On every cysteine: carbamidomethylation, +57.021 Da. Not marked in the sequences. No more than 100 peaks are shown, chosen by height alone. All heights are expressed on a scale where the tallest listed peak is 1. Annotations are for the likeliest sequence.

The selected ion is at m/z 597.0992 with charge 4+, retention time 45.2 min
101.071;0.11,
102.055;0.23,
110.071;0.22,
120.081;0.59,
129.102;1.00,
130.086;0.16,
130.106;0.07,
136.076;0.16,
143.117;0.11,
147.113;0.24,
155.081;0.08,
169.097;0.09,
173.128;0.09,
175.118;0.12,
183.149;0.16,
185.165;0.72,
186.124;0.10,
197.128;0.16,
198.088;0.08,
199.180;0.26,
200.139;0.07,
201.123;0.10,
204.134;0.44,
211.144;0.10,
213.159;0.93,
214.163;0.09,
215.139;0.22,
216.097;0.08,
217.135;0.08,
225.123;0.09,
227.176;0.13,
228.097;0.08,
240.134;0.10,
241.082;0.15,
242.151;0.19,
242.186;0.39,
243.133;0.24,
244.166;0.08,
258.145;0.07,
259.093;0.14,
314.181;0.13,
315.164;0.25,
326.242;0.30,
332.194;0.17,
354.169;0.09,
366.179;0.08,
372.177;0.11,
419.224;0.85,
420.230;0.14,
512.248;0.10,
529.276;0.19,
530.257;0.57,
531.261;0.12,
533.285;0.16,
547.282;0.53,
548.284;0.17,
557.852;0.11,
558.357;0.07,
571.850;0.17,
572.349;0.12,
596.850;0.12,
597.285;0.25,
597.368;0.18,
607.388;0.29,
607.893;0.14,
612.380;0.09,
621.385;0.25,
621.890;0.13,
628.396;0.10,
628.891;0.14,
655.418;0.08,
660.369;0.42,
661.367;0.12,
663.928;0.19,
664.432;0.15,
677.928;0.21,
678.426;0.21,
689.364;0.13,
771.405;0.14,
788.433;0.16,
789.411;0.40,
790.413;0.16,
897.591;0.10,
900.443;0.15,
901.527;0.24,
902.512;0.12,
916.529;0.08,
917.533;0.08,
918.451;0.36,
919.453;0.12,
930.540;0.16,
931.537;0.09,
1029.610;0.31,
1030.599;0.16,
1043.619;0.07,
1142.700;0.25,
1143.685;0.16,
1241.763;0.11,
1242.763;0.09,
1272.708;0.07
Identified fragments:
  101.071 imm(Q)
  102.055 imm(E)
  120.081 imm(F)
  129.102 y_1-H2O+
  130.086 y_1-NH3+
  130.106 y_1-H2O+ 13C
  147.113 y_1+
  169.097 int PA
  185.165 a_2+
  186.124 y_2-H2O+
  198.088 int QS-H2O
  199.180 int LL-CO
  200.139 int AK
  204.134 y_2+
  213.159 b_2+
  214.163 b_2+ 13C
  215.139 int IE-CO
  216.097 int QS
  225.123 int IE-H2O
  227.176 int LL
  240.134 int SAV-H2O
  241.082 int EE-H2O
  242.151 int LQ
  242.186 int LK
  243.133 int IE
  258.145 int SAV
  259.093 int EE
  314.181 y_3-H2O+
  315.164 y_3-NH3+
  326.242 b_3+
  332.194 y_3+
  354.169 int IEE-H2O
  372.177 int IEE
  419.224 y_4+
  420.230 y_4+ 13C
  529.276 y_5-H2O+
  530.257 y_5-NH3+
  531.261 y_5-NH3+ 13C
  547.282 y_5+
  548.284 y_5+ 13C
  571.850 b_11++
  572.349 b_11++ 13C
  612.380 b_12-H2O++
  621.385 b_12++
  621.890 b_12++ 13C
  660.369 y_6+
  661.367 y_6+ 13C
  677.928 b_13++
  678.426 b_13++ 13C
  771.405 y_7-H2O+
  789.411 y_7+
  790.413 y_7+ 13C
  897.591 b_8+
  900.443 y_8-H2O+
  918.451 y_8+
  919.453 y_8+ 13C
  1142.700 b_11+
  1241.763 b_12+
  1242.763 b_12+ 13C
Best match: VLLKPAKFSSAVLIEELQSQGK
Probability correct: 99%
Competing matches: n/a
Mods: none | Elemental formula: C109H185N27O32

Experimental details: Experimental condition: run type: standard. Fragment ions were generated by HCD. Source: synthetic peptides.